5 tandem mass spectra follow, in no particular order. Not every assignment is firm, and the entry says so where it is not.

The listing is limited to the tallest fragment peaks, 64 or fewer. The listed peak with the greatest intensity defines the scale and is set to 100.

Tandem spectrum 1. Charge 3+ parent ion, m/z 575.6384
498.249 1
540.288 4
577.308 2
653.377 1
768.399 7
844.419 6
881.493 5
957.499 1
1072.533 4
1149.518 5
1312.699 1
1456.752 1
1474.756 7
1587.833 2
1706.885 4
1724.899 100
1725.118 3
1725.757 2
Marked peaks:
mz,ion
1724.899,parent
768.399,y6
1474.756,y11
844.419,b6
881.493,y7
540.288,y4
1072.533,b8
1587.833,y12
653.377,y5
957.499,b7
1456.752,y11-18
Leading candidate: HLYTK(+86.04)DIDIHEVR (confidence 85%)
Monoisotopic mass: 1723.8893 Da
Bond coverage: 6 of 12
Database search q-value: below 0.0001
Order not fixed by the main ion series: Y3-D6, H10-R13

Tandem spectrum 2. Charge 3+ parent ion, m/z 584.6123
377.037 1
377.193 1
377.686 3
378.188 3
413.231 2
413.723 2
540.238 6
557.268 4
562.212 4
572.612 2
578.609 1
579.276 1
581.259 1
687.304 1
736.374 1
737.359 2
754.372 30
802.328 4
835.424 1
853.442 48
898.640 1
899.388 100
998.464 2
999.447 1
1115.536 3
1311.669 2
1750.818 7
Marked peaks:
mz,ion
899.388,y7
853.442,b7
754.372,b6
540.238,b5
562.212,int(PDFSD)
802.328,y6
377.686,b6(2+)
998.464,y8
1311.669,y10
737.359,b6-17
736.374,b6-18
687.304,y5
578.609,parent-18(3+)
835.424,b7-18
Leading candidate: SHTDVK(+86.04)VPDFSDYR (confidence 40%)

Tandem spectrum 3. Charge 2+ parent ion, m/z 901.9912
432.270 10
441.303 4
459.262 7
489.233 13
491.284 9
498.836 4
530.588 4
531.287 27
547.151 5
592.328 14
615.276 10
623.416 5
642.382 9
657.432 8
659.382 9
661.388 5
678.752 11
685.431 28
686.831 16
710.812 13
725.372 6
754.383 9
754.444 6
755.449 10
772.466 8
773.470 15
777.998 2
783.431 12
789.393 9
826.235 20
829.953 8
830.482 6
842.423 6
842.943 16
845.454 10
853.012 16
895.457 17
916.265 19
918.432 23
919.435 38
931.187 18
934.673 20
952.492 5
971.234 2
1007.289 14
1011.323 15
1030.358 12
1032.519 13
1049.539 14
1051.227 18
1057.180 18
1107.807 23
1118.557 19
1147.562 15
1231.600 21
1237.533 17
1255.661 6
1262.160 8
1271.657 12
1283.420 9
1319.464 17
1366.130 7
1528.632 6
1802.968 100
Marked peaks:
mz,ion
1802.968,parent
685.431,b5
531.287,y4
918.432,y8
1118.557,y10
755.449,b6-17
845.454,y14(2+)
772.466,b6
657.432,a5
1255.661,b11-17
754.444,b6-18
441.303,b3
Leading candidate: LLK(+86.04)MLSLGNSEPWTK (confidence 35%)

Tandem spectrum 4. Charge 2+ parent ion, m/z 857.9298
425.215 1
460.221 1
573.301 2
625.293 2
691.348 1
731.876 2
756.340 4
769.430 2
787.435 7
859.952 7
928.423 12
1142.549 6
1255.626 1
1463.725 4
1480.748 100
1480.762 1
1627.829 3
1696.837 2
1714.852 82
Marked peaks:
mz,ion
1480.748,y12
1714.852,parent
928.423,y8
787.435,b6
1142.549,y9
1463.725,y12-17
756.340,y6
1627.829,y13
625.293,y5
573.301,b5
731.876,y12-18(2+)
769.430,b6-18
1255.626,y10
425.215,y3
460.221,b4
Leading candidate: SFPQLK(+86.04)ATMEAYSR (confidence 90%)
Monoisotopic mass: 1713.8396 Da
Bond coverage: 8 of 13
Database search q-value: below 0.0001
Order not fixed by the main ion series: P3-Q4, A7-T8, E10-A11, Y12-R14

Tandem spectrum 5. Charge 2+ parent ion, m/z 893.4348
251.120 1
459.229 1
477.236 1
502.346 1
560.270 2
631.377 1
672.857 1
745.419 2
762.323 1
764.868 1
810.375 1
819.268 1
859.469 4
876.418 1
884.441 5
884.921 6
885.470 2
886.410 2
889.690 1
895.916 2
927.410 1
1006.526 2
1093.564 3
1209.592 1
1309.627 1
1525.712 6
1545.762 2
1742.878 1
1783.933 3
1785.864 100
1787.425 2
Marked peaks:
mz,ion
1785.864,parent
884.921,parent-17(2+)
1525.712,y12
884.441,parent-18(2+)
859.469,y6
1093.564,y8
560.270,b5-18
1006.526,y7
745.419,y5
1309.627,y10
762.323,b7-18
459.229,b4-18
631.377,y4
927.410,b8
477.236,b4
Leading candidate: FLESTDSFNNELK(+86.04)R (confidence 90%)
Monoisotopic mass: 1784.8581 Da
Bond coverage: 7 of 13
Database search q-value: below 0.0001
Order not fixed by the main ion series: F1-L2, E3-S4, T5-D6, E11-R14

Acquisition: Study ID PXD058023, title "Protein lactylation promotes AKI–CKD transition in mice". Sample: Mus musculus. The peptides come from proteins digested with trypsin. Acquisition was done on timsTOF Pro. Note that fragments of known charge are reported as if singly charged.